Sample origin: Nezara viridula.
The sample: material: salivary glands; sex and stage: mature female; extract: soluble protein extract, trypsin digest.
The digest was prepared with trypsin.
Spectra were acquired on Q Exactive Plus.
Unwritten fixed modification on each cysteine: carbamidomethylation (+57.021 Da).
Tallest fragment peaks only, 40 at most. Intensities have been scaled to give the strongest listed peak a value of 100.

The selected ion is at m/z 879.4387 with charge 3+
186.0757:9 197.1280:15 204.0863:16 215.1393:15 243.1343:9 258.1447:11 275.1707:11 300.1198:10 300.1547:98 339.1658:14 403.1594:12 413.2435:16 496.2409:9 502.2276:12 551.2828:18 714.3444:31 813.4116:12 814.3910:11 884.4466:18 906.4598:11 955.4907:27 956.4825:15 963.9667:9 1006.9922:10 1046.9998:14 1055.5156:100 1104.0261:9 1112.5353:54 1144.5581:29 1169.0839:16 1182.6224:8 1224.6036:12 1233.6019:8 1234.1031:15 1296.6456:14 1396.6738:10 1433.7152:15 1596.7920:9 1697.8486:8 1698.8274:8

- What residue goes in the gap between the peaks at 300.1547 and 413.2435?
  Taking the difference yields 113.0888, in agreement with leucine or isoleucine (L/I), residue mass 113.0841.

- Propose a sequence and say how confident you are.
  AVEINPSDITYHNNIAAVYFEQK, probability 99%

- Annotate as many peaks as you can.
  1055.52 [y18 2+]; 300.15 [b3]; 1112.54 [y19 2+]; 714.34 [y5]; 955.49 [y8]; 551.28 [y4]; 884.45 [y7]; 1169.08 [y20 2+]; 413.24 [b4]; 197.13 [int. IT-H2O]; 1433.72 [y12]; 215.14 [int. IT]; 1234.10 [y21 2+ isotope]; 1296.65 [y11]; 1047.00 [y18-NH3 2+]; 813.41 [y6]; 1224.60 [y21-H2O 2+]; 275.17 [y2]; 258.14 [y2-NH3]; 1006.99 [y17 2+]; 300.12 [int. PSD]; 243.13 [int. EI]; 1104.03 [y19-NH3 2+]; 1596.79 [y13]; 1182.62 [y10]; 1233.60 [y21 2+]; 1697.85 [y14]